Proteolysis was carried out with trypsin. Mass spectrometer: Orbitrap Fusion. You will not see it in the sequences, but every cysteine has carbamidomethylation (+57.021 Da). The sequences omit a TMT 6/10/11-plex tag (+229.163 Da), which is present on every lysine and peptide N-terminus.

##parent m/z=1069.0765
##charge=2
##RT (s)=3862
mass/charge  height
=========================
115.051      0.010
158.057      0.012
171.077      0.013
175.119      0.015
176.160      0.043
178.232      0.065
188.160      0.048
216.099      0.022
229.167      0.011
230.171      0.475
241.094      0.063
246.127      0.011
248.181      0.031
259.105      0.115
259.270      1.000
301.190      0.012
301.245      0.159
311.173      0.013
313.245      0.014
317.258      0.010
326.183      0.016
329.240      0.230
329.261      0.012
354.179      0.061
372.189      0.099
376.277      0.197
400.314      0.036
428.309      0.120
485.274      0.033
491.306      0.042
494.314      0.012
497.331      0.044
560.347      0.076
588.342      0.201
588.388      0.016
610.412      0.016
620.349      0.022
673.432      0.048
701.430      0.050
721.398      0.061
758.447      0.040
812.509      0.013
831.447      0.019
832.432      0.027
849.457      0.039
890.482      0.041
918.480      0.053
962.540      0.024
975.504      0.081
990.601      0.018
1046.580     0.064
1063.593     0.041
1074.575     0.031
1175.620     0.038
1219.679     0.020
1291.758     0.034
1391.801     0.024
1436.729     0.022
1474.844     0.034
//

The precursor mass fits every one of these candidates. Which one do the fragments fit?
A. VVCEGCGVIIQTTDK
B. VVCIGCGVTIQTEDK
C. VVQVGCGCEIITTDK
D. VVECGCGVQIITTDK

Choice B (VVCIGCGVTIQTEDK). Count of matched b and y ions: 5 for A, 18 for B, 4 for C and 4 for D.

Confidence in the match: very strong, 99%
Fragment matches: 230.171 tag ion, 301.245 a1, 329.240 b1, 376.277 y1, 400.314 a2, 428.309 b2, 491.306 y2, 560.347 a3, 588.342 b3, 620.349 y3, 673.432 a4, 701.430 b4, 721.398 y4, 758.447 b5, 831.447 y5-H2O, 832.432 y5-NH3, 849.457 y5, 890.482 a6, 918.480 b6, 962.540 y6, 975.504 b7, 1046.580 a8, 1063.593 y7, 1074.575 b8, 1175.620 b9, 1219.679 y9, 1436.729 y11